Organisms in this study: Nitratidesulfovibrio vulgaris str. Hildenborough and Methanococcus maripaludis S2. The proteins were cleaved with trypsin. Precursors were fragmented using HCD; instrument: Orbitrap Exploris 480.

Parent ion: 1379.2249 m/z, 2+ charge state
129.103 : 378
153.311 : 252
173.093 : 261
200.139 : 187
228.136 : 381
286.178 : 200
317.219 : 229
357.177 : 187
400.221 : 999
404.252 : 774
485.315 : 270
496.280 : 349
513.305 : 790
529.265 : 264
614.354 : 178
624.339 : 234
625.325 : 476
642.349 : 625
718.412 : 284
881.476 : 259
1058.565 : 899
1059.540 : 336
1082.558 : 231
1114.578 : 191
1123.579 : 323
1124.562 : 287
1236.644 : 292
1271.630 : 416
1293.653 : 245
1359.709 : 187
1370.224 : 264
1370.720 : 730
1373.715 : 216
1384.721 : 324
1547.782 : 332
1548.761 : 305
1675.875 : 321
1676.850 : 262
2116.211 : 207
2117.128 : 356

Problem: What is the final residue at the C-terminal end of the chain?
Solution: That is lysine (K).

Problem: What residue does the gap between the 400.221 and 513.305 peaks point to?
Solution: Observed difference: 113.084. Matching residue: leucine or isoleucine (L/I). Residue mass: 113.084.

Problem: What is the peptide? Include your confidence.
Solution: {"TALNIEPETIKYLFNEYSNISAVK": "confident"}

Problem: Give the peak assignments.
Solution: 400.221 b4; 1058.565 y18++; 513.305 b5; 404.252 y4; 1370.720 prec-NH3++; 642.349 b6; 625.325 b6-NH3; 1271.630 y11; 228.136 int. LN; 129.103 y1-H2O; 496.280 b5-NH3; 1547.782 y13; 1384.721 y12; 1675.875 y14; 1236.644 y21++; 1124.562 y10; 718.412 y7; 1370.224 prec-H2O++; 173.093 b2; 881.476 y8; 624.339 b6-H2O; 317.219 y3; 286.178 b3; 357.177 int. NIE; 200.139 int. LN-CO; 614.354 y6-NH3